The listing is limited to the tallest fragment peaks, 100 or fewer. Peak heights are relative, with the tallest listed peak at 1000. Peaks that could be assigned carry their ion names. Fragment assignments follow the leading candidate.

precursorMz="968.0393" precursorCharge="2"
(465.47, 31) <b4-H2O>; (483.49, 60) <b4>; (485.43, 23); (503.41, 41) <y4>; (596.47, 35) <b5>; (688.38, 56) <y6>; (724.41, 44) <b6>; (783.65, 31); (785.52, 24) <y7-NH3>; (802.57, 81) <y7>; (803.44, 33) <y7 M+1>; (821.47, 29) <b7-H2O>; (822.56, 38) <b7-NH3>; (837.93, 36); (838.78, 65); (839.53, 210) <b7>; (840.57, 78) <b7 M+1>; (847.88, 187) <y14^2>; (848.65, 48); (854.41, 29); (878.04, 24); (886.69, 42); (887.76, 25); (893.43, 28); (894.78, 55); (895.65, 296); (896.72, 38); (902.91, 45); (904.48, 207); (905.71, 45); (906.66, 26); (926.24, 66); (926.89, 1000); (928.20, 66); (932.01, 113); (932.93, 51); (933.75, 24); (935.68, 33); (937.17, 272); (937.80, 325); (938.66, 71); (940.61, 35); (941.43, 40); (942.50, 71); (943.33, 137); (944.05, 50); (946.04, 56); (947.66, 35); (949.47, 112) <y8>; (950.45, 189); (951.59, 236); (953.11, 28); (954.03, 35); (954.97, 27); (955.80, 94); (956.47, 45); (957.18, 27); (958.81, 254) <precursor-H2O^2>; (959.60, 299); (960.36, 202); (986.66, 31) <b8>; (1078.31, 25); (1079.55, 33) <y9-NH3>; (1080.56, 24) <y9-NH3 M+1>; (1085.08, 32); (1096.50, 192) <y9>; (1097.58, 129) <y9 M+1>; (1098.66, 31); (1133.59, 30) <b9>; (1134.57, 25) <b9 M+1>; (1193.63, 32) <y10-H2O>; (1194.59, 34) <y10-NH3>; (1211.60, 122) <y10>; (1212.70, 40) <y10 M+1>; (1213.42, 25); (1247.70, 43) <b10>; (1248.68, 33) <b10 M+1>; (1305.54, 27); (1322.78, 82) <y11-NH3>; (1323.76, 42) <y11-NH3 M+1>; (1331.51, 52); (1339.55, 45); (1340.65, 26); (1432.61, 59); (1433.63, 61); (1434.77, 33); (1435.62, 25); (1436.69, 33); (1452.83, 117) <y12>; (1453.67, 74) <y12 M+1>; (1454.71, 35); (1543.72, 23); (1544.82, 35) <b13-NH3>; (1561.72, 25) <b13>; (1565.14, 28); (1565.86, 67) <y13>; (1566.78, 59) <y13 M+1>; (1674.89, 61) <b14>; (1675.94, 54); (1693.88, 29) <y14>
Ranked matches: {"IQKLLQDFFNGKELNK": "almost certain"}
Modified residues: none; Calculated monoisotopic mass: 1934.0625 Da; Error: +0.8 ppm; Matched intensity: 33%; Order not fixed by the main ion series: I1-Q2, G11-K12, N15-K16

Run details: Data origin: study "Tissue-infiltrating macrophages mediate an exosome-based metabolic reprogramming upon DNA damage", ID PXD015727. In terms of species, the sample is from Mus musculus. The sample: run type: fraction series; material: bone marrow-derived macrophage conditioned medium; medium: serum-free medium; time: 24 hours culture; extract: SDS-PAGE gel slices, in-gel trypsin digest. Proteins were cut into peptides with trypsin. Run on LTQ Orbitrap. Fragment m/z values are accurate only to about 0.5.